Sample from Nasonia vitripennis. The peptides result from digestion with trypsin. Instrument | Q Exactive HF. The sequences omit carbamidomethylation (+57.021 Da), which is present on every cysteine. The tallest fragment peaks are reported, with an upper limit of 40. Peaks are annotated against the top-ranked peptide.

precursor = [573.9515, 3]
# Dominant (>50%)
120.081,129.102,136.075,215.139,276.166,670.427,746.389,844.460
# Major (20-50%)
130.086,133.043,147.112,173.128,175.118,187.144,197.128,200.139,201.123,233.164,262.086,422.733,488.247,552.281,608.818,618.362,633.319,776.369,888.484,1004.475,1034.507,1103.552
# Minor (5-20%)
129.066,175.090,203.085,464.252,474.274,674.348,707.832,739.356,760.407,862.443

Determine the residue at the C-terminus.
Arginine, R.

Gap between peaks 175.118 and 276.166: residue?
Gap: 101.048 | Match: threonine (T) | Residue mass: 101.048

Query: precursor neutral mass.
The value is 1718.833 Da, the product of (m/z − 1.00728) and 3.

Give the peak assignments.
y_1 +R at 175.118; y_2 +T at 276.166; y_4 +PD at 488.247; y_6 +CK at 776.369; y_8 +DL at 1004.475; y_9 +V at 1103.552; y_9^2+ at 552.281; y_10^2+ +I at 608.818; y_12^2+ +CT at 739.356; a_2 at 215.139; imm. C(cam) at 133.043

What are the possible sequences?
EICTIVDLCKPDTR
Assignment confidence: 99%

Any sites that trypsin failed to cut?
Count: 0.